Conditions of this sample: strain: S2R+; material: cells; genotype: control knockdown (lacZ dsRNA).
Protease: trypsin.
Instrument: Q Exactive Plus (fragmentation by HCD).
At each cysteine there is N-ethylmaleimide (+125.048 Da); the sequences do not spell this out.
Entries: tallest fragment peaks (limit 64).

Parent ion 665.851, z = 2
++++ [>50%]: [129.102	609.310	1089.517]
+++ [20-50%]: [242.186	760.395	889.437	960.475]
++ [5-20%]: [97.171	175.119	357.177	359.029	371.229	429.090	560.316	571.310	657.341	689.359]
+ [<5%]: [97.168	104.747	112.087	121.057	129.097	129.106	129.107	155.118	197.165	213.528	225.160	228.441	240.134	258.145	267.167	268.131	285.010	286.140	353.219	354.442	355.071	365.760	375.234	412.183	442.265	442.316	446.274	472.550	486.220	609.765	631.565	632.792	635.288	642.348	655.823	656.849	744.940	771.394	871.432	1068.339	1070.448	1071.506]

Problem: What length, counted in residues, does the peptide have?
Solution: Peptide length = 12 residues.

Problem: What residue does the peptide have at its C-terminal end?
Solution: The residue is arginine (R).

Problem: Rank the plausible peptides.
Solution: IKEAEAENASLR [0.99]

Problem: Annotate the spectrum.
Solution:
112.087  R-NH3 immonium
175.119  y1+
225.160  b2-NH3+
240.134  KE-H2O internal
242.186  b2+
258.145  KE internal
353.219  b3-H2O+
371.229  b3+
375.234  y3+
442.265  b4+
446.274  y4+
560.316  y5+
571.310  b5+
609.310  y11++
642.348  b6+
656.849  p-H2O++
657.341  p-NH3++
689.359  y6+
760.395  y7+
771.394  b7+
871.432  y8-H2O+
889.437  y8+
960.475  y9+
1071.506  y10-H2O+
1089.517  y10+

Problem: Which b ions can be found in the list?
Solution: b2, b3, b4, b5, b6 and b7.

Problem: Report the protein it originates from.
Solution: RE58741p (CG3532, Q32KE8), residues 160 to 171 (other genes whose proteins hold it: 1).

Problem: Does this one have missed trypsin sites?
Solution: Number missed: 1, directly after K2.